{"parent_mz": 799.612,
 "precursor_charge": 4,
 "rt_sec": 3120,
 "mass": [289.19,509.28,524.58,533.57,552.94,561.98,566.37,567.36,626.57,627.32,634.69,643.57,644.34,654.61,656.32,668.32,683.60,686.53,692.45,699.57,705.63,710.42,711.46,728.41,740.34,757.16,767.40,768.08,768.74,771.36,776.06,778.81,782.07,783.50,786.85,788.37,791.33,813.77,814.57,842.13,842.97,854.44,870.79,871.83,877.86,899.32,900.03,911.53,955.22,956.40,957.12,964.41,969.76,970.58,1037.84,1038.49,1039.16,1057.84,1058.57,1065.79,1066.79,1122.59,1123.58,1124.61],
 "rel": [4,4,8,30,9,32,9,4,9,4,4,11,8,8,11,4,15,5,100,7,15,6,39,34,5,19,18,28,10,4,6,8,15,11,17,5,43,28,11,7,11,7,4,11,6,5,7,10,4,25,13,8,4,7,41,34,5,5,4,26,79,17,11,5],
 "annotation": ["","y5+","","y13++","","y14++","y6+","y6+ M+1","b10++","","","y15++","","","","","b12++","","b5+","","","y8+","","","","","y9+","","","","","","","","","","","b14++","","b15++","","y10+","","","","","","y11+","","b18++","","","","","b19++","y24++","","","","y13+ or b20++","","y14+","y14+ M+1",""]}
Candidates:
1. (tmt)-SGNFGGSR(me)NMGGPYGGGNYGPGGSGGSGGYGGR [75%]
Observed mass: 3194.419 Da

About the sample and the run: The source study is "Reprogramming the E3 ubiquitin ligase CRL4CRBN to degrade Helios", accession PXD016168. Species: Homo sapiens. Protein cleavage by trypsin. Fragmentation: CID; instrument: Orbitrap Fusion Lumos. Fragment masses are of low resolution, good to about 0.5 m/z.